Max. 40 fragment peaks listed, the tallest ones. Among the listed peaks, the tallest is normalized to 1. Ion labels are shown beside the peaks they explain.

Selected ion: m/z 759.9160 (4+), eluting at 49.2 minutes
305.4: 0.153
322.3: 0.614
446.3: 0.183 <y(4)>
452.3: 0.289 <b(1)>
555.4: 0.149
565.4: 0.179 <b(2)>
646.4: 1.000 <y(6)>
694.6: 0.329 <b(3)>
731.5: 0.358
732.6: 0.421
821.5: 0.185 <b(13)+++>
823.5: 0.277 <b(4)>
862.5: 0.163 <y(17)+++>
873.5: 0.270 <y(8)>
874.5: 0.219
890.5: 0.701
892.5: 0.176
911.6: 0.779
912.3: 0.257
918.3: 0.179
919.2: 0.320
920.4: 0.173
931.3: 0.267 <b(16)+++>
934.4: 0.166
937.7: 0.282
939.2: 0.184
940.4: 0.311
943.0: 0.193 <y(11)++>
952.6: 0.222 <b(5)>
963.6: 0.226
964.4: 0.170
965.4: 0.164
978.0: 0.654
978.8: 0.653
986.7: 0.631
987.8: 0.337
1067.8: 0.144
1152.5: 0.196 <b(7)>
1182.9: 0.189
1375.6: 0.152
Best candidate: [iTRAQ8plex]-FLEEEAEK[iTRAQ8plex]M[Oxidation]K[iTRAQ8plex]QVAEEAAR, 0.99
Mods: an iTRAQ 8-plex tag on the N-terminus, an iTRAQ 8-plex tag on K8, oxidation on M9 and an iTRAQ 8-plex tag on K10; Monoisotopic mass: 3035.6366 Da; Mass error: -0.5 ppm; Matched intensity: 30%; Bonds covered: 11 of 17; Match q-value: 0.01; From protein: Plectin (Plec, P30427); Location: 2405-2422; Observed mass: 3035.635 Da; Residues the ladder does not order: A6-E7, K8-K10, Q11-V12, E15-A16, A17-R18

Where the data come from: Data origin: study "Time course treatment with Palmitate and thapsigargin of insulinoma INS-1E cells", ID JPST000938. The sample was prepared from Rattus rattus. Conditions of this sample: material: INS-1E insulinoma cells; strain: INS-1E. The proteins underwent trypsin digestion. Which instrument and fragmentation? LTQ Orbitrap Velos and CID. Low-resolution MS/MS; allow 0.5 m/z on fragment masses.